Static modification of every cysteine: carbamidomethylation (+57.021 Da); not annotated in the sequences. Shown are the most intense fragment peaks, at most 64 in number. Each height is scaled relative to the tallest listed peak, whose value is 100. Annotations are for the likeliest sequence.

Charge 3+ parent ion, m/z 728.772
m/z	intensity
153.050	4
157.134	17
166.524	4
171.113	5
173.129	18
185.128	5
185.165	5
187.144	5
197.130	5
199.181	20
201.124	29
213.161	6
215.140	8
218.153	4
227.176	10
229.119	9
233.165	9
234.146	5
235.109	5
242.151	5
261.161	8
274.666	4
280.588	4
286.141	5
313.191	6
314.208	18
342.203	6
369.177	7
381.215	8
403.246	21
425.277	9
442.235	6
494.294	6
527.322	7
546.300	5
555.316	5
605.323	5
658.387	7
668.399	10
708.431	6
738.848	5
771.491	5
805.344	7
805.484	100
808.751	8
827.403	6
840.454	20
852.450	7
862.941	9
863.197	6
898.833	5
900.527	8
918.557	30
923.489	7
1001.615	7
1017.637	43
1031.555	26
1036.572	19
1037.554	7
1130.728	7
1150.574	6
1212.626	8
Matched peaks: 234.15 = y(2) +SK, 381.22 = y(3) +F, 494.29 = y(4) +I, 708.43 = y(6) +TL, 805.48 = y(7) +P, 403.25 = y(7)++, 918.56 = y(8) +I, 1017.64 = y(9) +V, 1130.73 = y(10) +L, 185.13 = b(2) +AL, 313.19 = b(3) +Q, 442.24 = b(4) +E, 555.32 = b(5) +L, 668.40 = b(6) +L, 840.45 = b(8) +GD, 1036.57 = b(10)-H2O, 1037.55 = b(10)-NH3, 157.13 = a(2), 527.32 = a(5), 171.11 = internal LG, 185.17 = internal LV-CO, 187.14 = internal IT-CO, 197.13 = internal IT-H2O, 199.18 = internal LL-CO, 201.12 = internal DI-CO, 213.16 = internal LV, 215.14 = internal IT, 227.18 = internal LL, 229.12 = internal DI, 233.17 = internal IF-CO, 235.11 = internal FS, 242.15 = internal LQ, 261.16 = internal IF, 286.14 = internal LGD, 314.21 = internal TLV, 425.28 = internal IPTL
First choice: ALQELLGDITLVIPTLIFSK
Assignment confidence: 99%
Other candidates: none found
Modifications: none
Chemical formula: C103H174N22O29
Calculated mass: 2183.2817 Da
Cleavages seen: 14 of 19
Species: Mus musculus
Termini: one end was not made by the enzyme

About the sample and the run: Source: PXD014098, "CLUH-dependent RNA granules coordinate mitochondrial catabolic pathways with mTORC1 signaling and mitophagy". Organism: Mus musculus. Recorded for this sample: material: primary hepatocytes; genotype: liver-specific Cluh knockout. The digesting enzyme was trypsin. Spectra were recorded on Q Exactive using HCD fragmentation.